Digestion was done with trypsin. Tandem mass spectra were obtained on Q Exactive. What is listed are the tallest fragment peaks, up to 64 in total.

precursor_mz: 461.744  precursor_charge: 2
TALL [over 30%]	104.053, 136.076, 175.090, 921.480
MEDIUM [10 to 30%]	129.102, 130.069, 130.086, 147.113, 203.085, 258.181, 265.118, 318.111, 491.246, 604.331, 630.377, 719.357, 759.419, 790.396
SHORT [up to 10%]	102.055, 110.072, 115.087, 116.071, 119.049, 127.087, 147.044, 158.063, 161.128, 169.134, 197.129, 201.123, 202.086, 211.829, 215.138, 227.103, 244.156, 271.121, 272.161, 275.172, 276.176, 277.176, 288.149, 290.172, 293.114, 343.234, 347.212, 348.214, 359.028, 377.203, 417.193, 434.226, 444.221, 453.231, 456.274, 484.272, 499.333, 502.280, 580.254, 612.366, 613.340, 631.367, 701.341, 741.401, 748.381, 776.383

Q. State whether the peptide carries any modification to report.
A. Nope.

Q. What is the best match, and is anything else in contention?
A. YEMRPVK
Assignment confidence: almost certain

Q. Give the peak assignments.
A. y1 (147.113), y3 (343.234), y4 (499.333), y5 (630.377), y6 (759.419), b2 (293.114), b4 (580.254), b6 (776.383), y1-H2O (129.102), y1-NH3 (130.086), y6-H2O (741.401), a2 (265.118), a6 (748.381), precursor-NH3++ (453.231), int. PV-CO (169.134), int. PV (197.129), int. MR (288.149), int. EMR (417.193), int. MRPV (484.272), immonium E (102.055), immonium M (104.053), immonium Y (136.076)

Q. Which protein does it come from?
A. Methylenetetrahydrofolate--tRNA-(uracil-5-)-methyltransferase TrmFO (trmFO, P39815), residues 32 to 38.